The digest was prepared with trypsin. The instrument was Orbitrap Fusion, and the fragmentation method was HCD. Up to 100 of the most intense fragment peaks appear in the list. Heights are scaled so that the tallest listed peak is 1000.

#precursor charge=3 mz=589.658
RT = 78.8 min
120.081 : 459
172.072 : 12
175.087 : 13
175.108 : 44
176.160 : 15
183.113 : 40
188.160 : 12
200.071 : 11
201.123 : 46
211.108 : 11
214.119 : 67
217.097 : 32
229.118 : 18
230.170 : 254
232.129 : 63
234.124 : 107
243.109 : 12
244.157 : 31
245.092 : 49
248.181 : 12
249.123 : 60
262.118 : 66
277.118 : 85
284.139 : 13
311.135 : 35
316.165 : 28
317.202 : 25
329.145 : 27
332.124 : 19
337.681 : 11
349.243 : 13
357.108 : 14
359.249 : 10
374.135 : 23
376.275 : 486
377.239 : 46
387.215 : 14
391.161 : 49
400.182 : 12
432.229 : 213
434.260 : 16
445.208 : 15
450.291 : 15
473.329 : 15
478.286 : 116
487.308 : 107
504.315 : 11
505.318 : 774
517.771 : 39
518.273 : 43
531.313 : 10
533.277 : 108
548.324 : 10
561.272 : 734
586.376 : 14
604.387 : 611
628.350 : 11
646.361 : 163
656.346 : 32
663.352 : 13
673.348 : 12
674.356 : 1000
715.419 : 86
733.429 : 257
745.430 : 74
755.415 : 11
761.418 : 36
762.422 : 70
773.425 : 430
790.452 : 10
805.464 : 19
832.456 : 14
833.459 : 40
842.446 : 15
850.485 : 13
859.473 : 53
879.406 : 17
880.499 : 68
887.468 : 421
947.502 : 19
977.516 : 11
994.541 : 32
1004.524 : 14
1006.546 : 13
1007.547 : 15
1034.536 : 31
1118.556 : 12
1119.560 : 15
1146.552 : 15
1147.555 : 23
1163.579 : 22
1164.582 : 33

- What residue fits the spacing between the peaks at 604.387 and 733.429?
  The separation is 129.042, consistent with glutamate (E) at residue mass 129.043.

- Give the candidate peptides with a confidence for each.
  1) [TMT6plex]-SDELVNFEVEK[TMT6plex] | 0.99

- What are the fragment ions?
  imm(F) = 120.081, internal-EV-CO = 201.123, internal-EV-H2O = 211.108, internal-VN = 214.119, internal-EV = 229.118, tag ion = 230.170, internal-NF-CO = 234.124, y2-H2O²⁺ = 244.157, internal-FE-CO = 249.123, internal-NF = 262.118, internal-FE = 277.118, b1 = 317.202, y1-NH3 = 359.249, y1 = 376.275, internal-NFE = 391.161, b2 = 432.229, y2-H2O = 487.308, y2 = 505.318, a3 = 533.277, b3 = 561.272, y3-H2O = 586.376, y3 = 604.387, a4 = 646.361, b4-H2O = 656.346, b4 = 674.356, y4-H2O = 715.419, y4 = 733.429, a5 = 745.430, b5-H2O = 755.415, b5 = 773.425, a6 = 859.473, y5 = 880.499, b6 = 887.468, y6-NH3 = 977.516, y6 = 994.541, a7 = 1006.546, a7 isotope = 1007.547, b7 = 1034.536, b8-NH3 = 1146.552, b8 = 1163.579

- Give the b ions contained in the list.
  b1, b2, b3, b4, b5, b6, b7 and b8.

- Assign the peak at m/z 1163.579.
  The ion b8 gives the peak at m/z 1163.579; it corresponds to the first 8 residues (SDELVNFE), charge 1+.

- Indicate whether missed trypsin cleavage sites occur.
  No missed cleavages.

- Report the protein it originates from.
  TEP1-F (Tep4, M9PDR0), residues 232 to 242; it is shared, with other genes numbering 1.